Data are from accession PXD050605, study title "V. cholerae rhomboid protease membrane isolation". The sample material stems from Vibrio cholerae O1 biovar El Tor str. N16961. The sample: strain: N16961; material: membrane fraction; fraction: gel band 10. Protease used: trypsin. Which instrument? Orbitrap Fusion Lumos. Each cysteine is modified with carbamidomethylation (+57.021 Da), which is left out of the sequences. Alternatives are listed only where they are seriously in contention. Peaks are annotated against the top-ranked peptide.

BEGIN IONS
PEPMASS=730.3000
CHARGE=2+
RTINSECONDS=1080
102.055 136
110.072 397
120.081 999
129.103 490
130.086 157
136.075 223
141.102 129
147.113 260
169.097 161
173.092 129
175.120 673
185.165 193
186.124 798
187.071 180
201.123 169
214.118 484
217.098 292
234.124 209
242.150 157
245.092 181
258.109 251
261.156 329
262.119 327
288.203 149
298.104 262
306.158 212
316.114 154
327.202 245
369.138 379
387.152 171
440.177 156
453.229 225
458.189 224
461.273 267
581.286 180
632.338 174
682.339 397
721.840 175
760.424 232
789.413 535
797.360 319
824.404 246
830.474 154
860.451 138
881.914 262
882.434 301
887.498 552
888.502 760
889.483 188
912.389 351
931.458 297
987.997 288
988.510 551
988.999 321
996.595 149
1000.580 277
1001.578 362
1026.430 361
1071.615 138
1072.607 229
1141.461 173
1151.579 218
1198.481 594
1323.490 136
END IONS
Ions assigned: imm F (120.08), y1 (175.12), a2 (234.12), b2-17 (245.09), b2 (262.12), y2 (306.16), y3 (453.23), y4 (581.29), y5 (682.34), y6 (797.36), y7 (912.39), y8 (1026.43), y9 (1141.46), y10 (1198.48)
Sequence: FNGDNDDTQFMR
Assignment confidence: almost certain
Modified residues: none
Formula: C60H86N18O23S
Calculated mass: 1458.5834 Da
Precursor error: +1.4 ppm
Explained intensity: 28%
Bond coverage: 10 of 11
Organism: Vibrio cholerae
Measured neutral mass: 1458.585 Da
Looks chimeric with: EADAALGAANITVNK [z=2] - y1 (147.11), y2 (261.16), b3 (316.11), b4 (387.15), b5 (458.19), y4 (461.27), y8 (830.47), y9 (887.50), y10 (1000.58), y11 (1071.62)